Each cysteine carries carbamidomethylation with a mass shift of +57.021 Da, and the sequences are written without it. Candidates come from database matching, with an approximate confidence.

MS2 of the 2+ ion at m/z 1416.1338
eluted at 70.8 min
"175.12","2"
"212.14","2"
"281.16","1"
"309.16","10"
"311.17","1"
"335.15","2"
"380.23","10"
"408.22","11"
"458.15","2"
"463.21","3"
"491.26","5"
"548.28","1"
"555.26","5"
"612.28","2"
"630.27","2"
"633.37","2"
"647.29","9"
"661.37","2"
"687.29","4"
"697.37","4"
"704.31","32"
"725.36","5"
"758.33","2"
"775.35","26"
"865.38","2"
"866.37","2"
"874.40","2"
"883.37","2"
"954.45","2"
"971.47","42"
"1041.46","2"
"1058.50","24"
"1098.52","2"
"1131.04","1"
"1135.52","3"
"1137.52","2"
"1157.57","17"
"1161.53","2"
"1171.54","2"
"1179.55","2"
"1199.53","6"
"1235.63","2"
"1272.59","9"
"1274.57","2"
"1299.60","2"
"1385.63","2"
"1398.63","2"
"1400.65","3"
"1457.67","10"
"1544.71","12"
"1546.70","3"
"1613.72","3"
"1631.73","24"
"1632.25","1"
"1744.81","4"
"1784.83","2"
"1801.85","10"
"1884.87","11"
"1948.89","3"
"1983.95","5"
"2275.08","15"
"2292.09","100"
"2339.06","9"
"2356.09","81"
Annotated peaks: y1 (175.12); y2 (335.15); y4 (463.21); y6 (647.29); y7 (704.31); y8 (775.35); y9 (874.40); y10 (971.47); y11 (1058.50); y12 (1157.57); y13 (1272.59); y14 (1400.65); y15 (1457.67); y16 (1544.71); y17 (1631.73); y18 (1744.81); y19 (1801.85); y20 (1948.89); y24 (2356.09); b9 (883.37); y6-17 (630.27); y7-17 (687.29); y8-17 (758.33); y10-17 (954.45); y11-17 (1041.46); y17-18 (1613.72); y19-17 (1784.83); y20-64 (1884.87); y21-64 (1983.95); y24-64 (2292.09); y24-17 (2339.06); b5-18 (458.15); internal PPN (309.16); internal PPNV (408.22); internal PPNVM(ox) (555.26)
Rank 1: SDDGTPPNVM(ox)GLSSGQDVSPVAGPSGACR
Estimated confidence: high
PTMs: oxidation on M10
Formula: C113H183N35O46S2
Monoisotopic mass: 2830.2498 Da
Mass error: +1.2 ppm
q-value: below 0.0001
Neutral mass: 2830.253 Da
Order not fixed by the main ion series: S1-T5, P6-V9, P24-S25, G26-A27

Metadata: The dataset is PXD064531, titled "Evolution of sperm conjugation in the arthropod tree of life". Digest: trypsin. Spectra from Orbitrap Fusion Lumos.